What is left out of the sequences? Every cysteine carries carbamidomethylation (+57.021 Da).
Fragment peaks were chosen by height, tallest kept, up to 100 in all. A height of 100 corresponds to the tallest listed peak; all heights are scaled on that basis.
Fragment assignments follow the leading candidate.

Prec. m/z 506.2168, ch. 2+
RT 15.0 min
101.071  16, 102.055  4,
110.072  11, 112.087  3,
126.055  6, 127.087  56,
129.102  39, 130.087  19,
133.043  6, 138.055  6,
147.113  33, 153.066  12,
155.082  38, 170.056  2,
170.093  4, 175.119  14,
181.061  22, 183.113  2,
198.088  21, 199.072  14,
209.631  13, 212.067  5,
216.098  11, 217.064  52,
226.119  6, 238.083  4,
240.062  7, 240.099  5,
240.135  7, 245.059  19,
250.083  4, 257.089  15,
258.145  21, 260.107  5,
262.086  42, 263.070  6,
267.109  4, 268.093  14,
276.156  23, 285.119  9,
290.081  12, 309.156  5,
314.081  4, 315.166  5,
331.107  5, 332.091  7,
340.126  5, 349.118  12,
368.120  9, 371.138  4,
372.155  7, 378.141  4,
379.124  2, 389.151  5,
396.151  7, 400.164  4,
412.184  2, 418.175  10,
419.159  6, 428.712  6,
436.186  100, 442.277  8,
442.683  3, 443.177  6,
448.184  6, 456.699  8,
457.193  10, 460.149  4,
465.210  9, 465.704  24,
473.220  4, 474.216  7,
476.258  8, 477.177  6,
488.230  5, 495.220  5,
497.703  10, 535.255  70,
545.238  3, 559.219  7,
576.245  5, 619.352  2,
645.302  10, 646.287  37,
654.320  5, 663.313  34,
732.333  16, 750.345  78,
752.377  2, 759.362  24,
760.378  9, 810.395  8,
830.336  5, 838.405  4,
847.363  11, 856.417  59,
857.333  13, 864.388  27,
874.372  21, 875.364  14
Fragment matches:
ion	m/z
imm Q	101.07
imm E	102.06
y1-H2O	129.10
y1-NH3	130.09
imm C(cam)	133.04
y1	147.11
b2-CH4SO	198.09
internal SQ	216.10
b2-NH3	245.06
y2-H2O	258.15
internal VC	260.11
b2	262.09
y2	276.16
b3-CH4SO	285.12
internal CE	290.08
internal SQV	315.17
b3-H2O	331.11
b3-NH3	332.09
b3	349.12
internal VCE-H2O	371.14
internal VCE	389.15
y3-H2O	418.18
y3-NH3	419.16
y3	436.19
b4-NH3	460.15
p-CH4SO^2+	474.22
b4	477.18
p-NH3^2+	497.70
y4	535.26
b5-NH3	559.22
b5	576.25
y5-H2O	645.30
y5-NH3	646.29
y5	663.31
y6-H2O	732.33
y6	750.35
y7-NH3	847.36
y7	864.39
ID: M[+15.9949]NSQVCEK
Posterior probability: 0.99
Molecular formula: C38H66N12O16S2
Calculated mass: 1010.4161 Da
Mass error: +2.9 ppm
Explained intensity: 54%
Cleavages seen: 7 of 7
Protein: Bactericidal permeability-increasing protein (BPI, P17213)
Position in protein: 201-208
Neutral mass: 1010.419 Da
Residues whose order the peaks leave open: none

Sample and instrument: Sampled organism(s): Homo sapiens. Conditions of this sample: material: stimulated saliva; extract: LysC and trypsin digest; method: nano-LC C18 reversed phase, Q Exactive HF, top12 DDA HCD. Cleaved with trypsin. Ions fragmented via HCD.